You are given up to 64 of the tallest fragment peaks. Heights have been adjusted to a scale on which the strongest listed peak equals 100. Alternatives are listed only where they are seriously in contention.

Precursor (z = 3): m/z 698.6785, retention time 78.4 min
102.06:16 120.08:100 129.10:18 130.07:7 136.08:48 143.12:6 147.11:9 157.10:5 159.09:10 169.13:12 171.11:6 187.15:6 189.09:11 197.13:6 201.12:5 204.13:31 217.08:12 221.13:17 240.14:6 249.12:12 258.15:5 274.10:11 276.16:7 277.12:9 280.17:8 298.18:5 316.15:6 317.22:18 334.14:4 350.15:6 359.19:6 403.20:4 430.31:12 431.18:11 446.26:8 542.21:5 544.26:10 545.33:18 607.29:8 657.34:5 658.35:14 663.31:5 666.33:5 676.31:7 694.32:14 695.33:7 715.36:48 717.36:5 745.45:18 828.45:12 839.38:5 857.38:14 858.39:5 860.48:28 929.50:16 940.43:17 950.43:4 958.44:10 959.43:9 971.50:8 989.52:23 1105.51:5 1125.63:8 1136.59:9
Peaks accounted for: {"147.11": "y1 +K", "204.13": "y2 +G", "317.22": "y3 +L", "430.31": "y4 +L", "545.33": "y5 +D", "745.45": "y7 +SL", "860.48": "y8 +D", "989.52": "y9 +E", "1136.59": "y10 +F", "258.15": "b2 +KE", "607.29": "b4 +YW", "694.32": "b5 +S", "857.38": "b6 +Y", "958.44": "b7 +T", "1105.51": "b8 +F", "129.10": "y1-H2O", "971.50": "y9-H2O", "240.14": "b2-H2O", "403.20": "b3-H2O", "676.31": "b5-H2O", "839.38": "b6-H2O", "940.43": "b7-H2O", "666.33": "a5", "143.12": "int LG-CO", "171.11": "int LG", "201.12": "int SL", "221.13": "int TF-CO", "249.12": "int TF", "277.12": "int FE", "316.15": "int DSL", "350.15": "int YW", "431.18": "int DSLD", "102.06": "immonium E", "120.08": "immonium F", "136.08": "immonium Y", "159.09": "immonium W"}
Best hit: KEYWSYTFEDSLDLLGK, confident, 99%
Chemical formula: C98H140N20O31
Bond coverage: 13 of 16
Protein's organism: Saccharomyces cerevisiae
Measured neutral mass: 2093.014 Da
Order not fixed by the main ion series: K1-E2, Y3-W4, S11-L12

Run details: The origin of the sample is Saccharomyces cerevisiae. Recorded for this sample: material: mitochondria; genotype: wild type; method: Orbitrap Exploris 480, DDA positive mode. Protease for the digest: trypsin. The method of fragmentation was HCD.